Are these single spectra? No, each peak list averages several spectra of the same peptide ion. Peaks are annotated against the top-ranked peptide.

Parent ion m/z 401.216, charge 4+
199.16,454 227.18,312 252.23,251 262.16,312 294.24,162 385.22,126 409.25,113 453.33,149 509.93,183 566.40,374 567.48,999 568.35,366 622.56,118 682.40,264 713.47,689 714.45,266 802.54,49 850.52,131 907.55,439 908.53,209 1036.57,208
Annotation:
453.33  y12-H2O+++ or y12-NH3+++
509.93  b9-H2O++ or y9-H2O++
566.40  y5
567.48  y10++
622.56  y11-H2O++
713.47  y6
714.45  y6 iso1
850.52  y7
907.55  y8
908.53  y8 iso1
1036.57  y9 or b9
Proposed sequence: LNLKPEGHFNFSAK
Confidence: 0.90
Mods: none
Stretches of unproven order: L1-K4, P5-E6, N10-K14

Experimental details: Derived from Zea mays. Fragmentation was done with HCD. Expect fragment mass errors of up to 0.5 m/z.